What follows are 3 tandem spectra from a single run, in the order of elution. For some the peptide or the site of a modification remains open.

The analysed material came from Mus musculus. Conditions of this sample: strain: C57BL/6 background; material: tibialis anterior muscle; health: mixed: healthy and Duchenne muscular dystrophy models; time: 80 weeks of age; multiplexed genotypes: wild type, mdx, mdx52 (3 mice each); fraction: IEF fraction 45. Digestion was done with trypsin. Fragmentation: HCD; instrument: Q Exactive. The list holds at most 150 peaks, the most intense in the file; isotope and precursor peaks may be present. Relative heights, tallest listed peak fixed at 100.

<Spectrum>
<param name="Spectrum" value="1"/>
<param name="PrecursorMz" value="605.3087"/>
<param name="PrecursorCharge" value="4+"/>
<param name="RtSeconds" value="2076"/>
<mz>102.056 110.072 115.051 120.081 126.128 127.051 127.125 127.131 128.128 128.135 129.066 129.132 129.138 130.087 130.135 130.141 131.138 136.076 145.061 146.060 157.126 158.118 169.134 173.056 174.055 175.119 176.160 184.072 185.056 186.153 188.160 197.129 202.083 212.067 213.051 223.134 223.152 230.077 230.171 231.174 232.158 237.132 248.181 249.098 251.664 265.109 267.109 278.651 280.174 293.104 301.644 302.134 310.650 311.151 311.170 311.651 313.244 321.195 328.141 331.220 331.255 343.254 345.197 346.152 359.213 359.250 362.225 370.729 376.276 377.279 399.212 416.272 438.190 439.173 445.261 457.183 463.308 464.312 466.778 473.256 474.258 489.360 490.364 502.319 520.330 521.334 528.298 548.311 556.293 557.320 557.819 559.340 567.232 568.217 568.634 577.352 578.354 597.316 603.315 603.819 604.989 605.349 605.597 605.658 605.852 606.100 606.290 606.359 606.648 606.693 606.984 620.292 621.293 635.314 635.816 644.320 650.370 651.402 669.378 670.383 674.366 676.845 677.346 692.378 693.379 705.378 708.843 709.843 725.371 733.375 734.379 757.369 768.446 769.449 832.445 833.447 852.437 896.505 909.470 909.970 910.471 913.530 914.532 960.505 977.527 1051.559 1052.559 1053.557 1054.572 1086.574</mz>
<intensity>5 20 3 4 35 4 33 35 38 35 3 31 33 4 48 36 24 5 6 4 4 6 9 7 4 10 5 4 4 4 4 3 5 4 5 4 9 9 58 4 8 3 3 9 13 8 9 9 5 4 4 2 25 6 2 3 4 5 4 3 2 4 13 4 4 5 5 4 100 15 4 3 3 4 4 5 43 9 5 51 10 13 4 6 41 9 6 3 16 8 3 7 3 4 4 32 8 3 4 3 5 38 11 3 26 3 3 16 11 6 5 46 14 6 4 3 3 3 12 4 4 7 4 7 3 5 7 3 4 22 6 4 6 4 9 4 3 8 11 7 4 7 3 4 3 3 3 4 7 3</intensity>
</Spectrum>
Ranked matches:
1) (+229.16)-DQM(+15.99)LVQW(+3.99)HEPVNDGGSK(+229.16) (probable, 85%)
Precursor mass error: +0.2 ppm | Explained intensity: 71% | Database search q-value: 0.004
Peak identities:
376.276 y1
230.171 whole tag
473.256 b2
130.135 reporter
620.292 b3
463.308 y2
520.330 y3
128.128 reporter
130.141 reporter
128.135 reporter
126.128 reporter
127.131 reporter
129.138 reporter
127.125 reporter
577.352 y4
129.132 reporter
131.138 reporter
733.375 b4
110.072 imm H
556.293 b3-CH4SO
377.279 y1 iso1
621.293 b3 iso1
345.197 b1
251.664 y3-H2O++
669.378 b4-CH4SO
474.258 b2 iso1
249.098 int HE-H2O
464.312 y2 iso1
267.109 int HE
169.134 int PV-CO
223.152 y2-H2O++
521.334 y3 iso1
230.077 int ND
832.445 b5
232.158 y2++
578.354 y4 iso1
896.505 b6-CH4SO
559.340 y4-H2O
708.843 b9++
692.378 y5
173.056 int DG
734.379 b4 iso1
768.446 b5-CH4SO
145.061 int GS
502.319 y3-H2O
635.314 b8-H2O++
202.083 int GGS
705.378 a4
102.056 imm E
457.183 int W(+3.99)HE
359.250 y1-NH3
280.174 y4-H2O++
445.261 a2
960.505 b6
328.141 int W(+3.99)H
439.173 int W(+3.99)HE-H2O
674.366 y5-H2O
833.447 b5 iso1
184.072 int GGS-H2O
757.369 b10++
127.051 int GS-H2O
635.816 b8-H2O++ iso1
670.383 b4-CH4SO iso1
231.174 whole tag iso1
769.449 b5-CH4SO iso1
644.320 b8++
197.129 int PV
693.379 y5 iso1
115.051 int GG
1086.574 b7-CH4SO
311.170 int PVN

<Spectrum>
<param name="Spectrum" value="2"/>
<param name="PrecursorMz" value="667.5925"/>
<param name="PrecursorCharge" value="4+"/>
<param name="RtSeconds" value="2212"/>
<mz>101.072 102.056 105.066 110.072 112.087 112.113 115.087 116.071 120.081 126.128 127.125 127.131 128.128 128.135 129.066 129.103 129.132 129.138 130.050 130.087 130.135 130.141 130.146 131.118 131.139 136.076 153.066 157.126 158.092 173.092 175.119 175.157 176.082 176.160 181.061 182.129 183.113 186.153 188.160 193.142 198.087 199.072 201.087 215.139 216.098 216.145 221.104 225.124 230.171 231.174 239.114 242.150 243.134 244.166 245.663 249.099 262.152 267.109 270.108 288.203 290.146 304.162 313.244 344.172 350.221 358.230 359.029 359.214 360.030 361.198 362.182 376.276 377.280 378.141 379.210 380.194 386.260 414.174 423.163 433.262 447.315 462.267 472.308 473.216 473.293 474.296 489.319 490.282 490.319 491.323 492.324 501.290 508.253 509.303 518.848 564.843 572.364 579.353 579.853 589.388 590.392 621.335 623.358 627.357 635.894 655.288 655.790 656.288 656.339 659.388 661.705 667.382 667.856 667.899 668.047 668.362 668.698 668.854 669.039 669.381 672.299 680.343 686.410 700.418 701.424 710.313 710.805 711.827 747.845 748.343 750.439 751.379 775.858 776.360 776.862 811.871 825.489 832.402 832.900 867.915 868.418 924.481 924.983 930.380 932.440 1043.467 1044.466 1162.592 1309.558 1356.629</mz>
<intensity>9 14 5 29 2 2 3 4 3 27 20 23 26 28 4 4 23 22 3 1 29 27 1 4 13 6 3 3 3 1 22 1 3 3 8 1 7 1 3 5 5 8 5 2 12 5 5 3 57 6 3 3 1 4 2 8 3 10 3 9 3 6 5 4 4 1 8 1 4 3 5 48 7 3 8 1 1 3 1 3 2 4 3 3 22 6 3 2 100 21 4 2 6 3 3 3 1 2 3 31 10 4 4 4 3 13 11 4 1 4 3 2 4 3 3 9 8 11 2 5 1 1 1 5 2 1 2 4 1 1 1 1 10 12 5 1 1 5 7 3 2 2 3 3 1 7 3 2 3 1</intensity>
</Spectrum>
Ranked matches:
1) IQHELEEAEERADIAESQVNK(+229.16) (uncertain, 50%)
2) LQHELEEAEERADIAESQVNK(+229.16) (uncertain, 50%)
Peak identities for the leading candidate:
490.319 y2
230.171 whole tag
376.276 y1
589.388 y3
110.072 imm H
130.135 reporter
128.135 reporter
126.128 reporter
130.141 reporter
128.128 reporter
129.132 reporter
127.131 reporter
473.293 y2-NH3
129.138 reporter
491.323 y2 iso1
127.125 reporter
102.056 imm E
131.139 reporter
216.098 int SQ
776.360 b13++ iso1
775.858 b13++
267.109 int HE
590.392 y3 iso1
101.072 imm Q
379.210 b3
249.099 int HE-H2O
377.280 y1 iso1
832.900 b14++ iso1
474.296 y2-NH3 iso1
231.174 whole tag iso1
508.253 b4
198.087 int SQ-H2O
832.402 b14++
362.182 b3-NH3
776.862 b13++ iso2
700.418 y4-NH3
201.087 int EA
621.335 b5
492.324 y2 iso2
867.915 b15++
361.198 b3-H2O
225.124 b2-NH3
242.150 b2
472.308 y2-H2O
239.114 int HE-CO
215.139 int EL-CO
701.424 y4-NH3 iso1
112.087 imm R-NH3
245.663 y2++
868.418 b15++ iso1
572.364 y3-NH3
173.092 int EA-CO
243.134 int EL
932.440 b16++
380.194 int HEL
130.146 reporter

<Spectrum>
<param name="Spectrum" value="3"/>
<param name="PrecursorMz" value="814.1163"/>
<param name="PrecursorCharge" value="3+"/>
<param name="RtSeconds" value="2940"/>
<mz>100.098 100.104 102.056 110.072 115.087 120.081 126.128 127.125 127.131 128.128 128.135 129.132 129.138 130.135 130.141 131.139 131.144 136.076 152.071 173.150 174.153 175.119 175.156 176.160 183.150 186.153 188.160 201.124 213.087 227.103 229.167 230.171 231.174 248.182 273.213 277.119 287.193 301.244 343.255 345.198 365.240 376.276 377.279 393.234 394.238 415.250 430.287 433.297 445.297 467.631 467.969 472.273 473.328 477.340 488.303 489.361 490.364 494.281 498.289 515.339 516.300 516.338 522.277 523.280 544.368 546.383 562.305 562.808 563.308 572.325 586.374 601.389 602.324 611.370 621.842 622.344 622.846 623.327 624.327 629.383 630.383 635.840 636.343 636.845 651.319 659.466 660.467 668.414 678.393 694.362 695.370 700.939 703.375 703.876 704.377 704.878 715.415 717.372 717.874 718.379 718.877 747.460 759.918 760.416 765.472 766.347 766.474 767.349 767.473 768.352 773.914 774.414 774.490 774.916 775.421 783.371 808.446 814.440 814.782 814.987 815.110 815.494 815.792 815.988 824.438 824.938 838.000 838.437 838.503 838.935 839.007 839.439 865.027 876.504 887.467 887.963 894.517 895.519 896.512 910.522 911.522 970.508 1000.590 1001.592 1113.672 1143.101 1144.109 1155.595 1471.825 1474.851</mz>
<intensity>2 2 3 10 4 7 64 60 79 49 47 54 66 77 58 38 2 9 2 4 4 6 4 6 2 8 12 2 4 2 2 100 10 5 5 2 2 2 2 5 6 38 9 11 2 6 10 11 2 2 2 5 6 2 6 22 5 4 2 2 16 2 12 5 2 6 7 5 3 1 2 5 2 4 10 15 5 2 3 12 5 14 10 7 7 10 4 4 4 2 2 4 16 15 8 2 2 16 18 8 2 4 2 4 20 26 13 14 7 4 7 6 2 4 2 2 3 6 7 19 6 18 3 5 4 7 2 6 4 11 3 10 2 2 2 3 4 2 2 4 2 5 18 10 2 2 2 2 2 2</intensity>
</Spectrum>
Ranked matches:
1) (+229.16)-YEEDK(+229.16)FYLEP(+15.99)YLK(+229.16) (favoured, 65%)
Peak identities:
230.171 whole tag
127.131 reporter
130.135 reporter
129.138 reporter
126.128 reporter
127.125 reporter
130.141 reporter
129.132 reporter
128.128 reporter
128.135 reporter
131.139 reporter
376.276 y1
766.347 b4
489.361 y2
765.472 y4
717.874 b7++ iso1
717.372 b7++
767.349 b4 iso1
635.840 b6++
766.474 y4 iso1
522.277 b2
393.234 b1
838.935 b9++ iso1
636.343 b6++ iso1
231.174 whole tag iso1
839.439 b9++ iso2
136.076 imm Y
377.279 y1 iso1
718.379 b7++ iso2
120.081 imm F
767.473 y4 iso2
562.305 b5++
651.319 b3
636.845 b6++ iso2
773.914 b8++
838.437 b9++
365.240 a1
774.414 b8++ iso1
490.364 y2 iso1
523.280 b2 iso1
562.808 b5++ iso1
774.916 b8++ iso2
894.517 y5
768.352 b4 iso2
494.281 a2
747.460 y4-H2O
808.446 precursor-NH3+++
563.308 b5++ iso2
102.056 imm E
718.877 b7++ iso3
895.519 y5 iso1
775.421 b8++ iso3
131.144 reporter
838.000 y9++
623.327 a3
876.504 y5-H2O
394.238 b1 iso1